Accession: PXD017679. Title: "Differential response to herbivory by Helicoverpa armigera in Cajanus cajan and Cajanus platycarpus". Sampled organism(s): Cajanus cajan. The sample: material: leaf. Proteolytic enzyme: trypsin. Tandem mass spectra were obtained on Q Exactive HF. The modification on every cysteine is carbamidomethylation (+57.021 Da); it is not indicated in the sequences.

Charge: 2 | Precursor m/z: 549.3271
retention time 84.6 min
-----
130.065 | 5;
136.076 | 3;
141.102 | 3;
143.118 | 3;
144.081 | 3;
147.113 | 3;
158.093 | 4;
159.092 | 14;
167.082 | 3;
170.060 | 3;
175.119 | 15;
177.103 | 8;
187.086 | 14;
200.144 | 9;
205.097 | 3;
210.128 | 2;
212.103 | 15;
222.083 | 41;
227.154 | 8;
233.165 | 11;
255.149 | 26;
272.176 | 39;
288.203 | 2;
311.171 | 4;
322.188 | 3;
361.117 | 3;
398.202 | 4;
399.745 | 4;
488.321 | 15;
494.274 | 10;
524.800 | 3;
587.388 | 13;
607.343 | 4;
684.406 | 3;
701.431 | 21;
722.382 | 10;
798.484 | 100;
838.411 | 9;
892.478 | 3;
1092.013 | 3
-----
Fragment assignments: 798.484 (y(7)) | 272.176 (a(2)) | 701.431 (y(6)) | 175.119 (y(1)) | 488.321 (y(4)) | 212.103 (internal-PN) | 159.092 (immonium W) | 587.388 (y(5)) | 399.745 (y(7)++) | 158.093 (y(1)-NH3) | 311.171 (internal-PNV) | 398.202 (internal-PNVS) | 684.406 (y(6)-NH3) | 288.203 (y(2))
Call: WIPNVSLIR (confidence 99%)
Modified residues: none | Calculated monoisotopic mass: 1096.6393 Da | Mass error: +0.3 ppm | Bonds covered: 6 of 8 | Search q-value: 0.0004 | From protein: ABC transporter G family member 7 (KK1_008088, A0A151U7T0) | Protein positions: 588-596 | Precursor neutral mass: 1096.640 Da | Residues whose order the peaks leave open: W1-I2, S6-L7